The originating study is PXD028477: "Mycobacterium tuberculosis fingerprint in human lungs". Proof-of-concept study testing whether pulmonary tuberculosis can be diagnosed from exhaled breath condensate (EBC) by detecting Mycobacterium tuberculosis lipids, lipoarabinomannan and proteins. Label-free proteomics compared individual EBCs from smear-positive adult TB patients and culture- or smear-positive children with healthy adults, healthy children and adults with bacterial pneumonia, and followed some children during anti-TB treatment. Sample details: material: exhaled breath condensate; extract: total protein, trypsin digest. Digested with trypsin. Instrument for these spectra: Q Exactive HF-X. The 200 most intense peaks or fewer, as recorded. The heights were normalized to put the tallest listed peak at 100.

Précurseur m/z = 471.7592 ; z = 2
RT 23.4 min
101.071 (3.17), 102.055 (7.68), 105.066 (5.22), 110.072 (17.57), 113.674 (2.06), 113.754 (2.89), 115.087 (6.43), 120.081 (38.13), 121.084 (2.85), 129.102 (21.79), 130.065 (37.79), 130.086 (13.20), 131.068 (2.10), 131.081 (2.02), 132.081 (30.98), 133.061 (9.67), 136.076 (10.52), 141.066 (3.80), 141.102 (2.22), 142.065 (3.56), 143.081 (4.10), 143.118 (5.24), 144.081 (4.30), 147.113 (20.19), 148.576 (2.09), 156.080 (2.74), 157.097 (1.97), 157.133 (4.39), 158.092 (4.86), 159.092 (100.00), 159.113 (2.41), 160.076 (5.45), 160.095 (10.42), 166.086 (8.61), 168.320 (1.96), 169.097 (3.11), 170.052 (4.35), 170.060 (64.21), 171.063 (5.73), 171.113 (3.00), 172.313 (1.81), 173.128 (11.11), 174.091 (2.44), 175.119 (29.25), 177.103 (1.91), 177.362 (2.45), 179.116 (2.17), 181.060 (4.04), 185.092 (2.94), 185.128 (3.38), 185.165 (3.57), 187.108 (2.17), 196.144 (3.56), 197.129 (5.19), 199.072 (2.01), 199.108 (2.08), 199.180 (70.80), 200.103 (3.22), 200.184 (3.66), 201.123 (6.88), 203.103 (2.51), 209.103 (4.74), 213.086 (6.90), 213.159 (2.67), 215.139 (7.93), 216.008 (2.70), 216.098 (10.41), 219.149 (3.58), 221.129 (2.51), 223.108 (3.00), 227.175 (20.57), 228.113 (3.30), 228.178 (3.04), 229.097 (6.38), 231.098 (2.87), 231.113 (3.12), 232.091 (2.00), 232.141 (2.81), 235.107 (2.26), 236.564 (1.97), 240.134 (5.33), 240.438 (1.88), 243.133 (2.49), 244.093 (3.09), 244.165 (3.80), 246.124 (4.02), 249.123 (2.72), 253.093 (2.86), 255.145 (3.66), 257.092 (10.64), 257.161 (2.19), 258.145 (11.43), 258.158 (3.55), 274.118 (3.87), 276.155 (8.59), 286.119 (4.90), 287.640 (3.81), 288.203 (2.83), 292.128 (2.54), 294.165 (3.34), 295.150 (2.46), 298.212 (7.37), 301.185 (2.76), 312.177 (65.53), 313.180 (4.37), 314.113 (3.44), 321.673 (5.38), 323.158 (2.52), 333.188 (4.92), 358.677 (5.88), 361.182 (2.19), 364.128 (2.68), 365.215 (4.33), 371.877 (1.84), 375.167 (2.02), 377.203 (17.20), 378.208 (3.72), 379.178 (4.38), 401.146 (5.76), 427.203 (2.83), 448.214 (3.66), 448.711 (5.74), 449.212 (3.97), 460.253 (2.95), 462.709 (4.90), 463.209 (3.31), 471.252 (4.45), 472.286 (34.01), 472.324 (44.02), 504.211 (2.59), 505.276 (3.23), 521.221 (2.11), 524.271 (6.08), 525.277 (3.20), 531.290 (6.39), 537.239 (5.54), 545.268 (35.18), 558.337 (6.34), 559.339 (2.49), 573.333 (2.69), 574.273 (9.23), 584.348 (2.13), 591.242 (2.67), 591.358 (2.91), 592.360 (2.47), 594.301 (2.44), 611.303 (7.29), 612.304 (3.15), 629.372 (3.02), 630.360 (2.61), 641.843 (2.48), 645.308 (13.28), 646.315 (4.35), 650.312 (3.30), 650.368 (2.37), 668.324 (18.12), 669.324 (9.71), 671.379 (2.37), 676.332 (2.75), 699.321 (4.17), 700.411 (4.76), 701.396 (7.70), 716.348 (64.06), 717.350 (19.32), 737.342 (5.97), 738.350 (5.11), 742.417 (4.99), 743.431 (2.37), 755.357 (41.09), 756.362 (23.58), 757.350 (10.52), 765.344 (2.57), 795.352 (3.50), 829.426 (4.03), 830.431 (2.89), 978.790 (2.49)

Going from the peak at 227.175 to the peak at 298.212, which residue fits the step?
The match is alanine (A): gap 71.037, residue mass 71.037.

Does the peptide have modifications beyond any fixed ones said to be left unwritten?
No modification to report.

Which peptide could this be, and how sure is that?
LIAAFDHR, 90%

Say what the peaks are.
110.07 is imm(H); 120.08 is imm(F); 121.08 is imm(F) M+1; 158.09 is y1-NH3; 175.12 is y1; 199.18 is a2; 200.18 is a2 M+1; 227.18 is b2; 228.18 is b2 M+1; 287.64 is y4^2; 294.17 is y2-H2O; 295.15 is y2-NH3; 298.21 is b3; 312.18 is y2; 313.18 is y2 M+1; 323.16 is y5^2; 358.68 is y6^2; 427.20 is y3; 574.27 is y4; 645.31 is y5; 646.32 is y5 M+1; 699.32 is y6-NH3; 716.35 is y6; 717.35 is y6 M+1; 829.43 is y7; 830.43 is y7 M+1
Likely interfering peptide: WSGSFTEK/2 at m/z 471.22, with 147.11 is y1; 274.12 is b2; 276.16 is y2; 377.20 is y3; 524.27 is y4; 611.30 is y5; 668.32 is y6; 755.36 is y7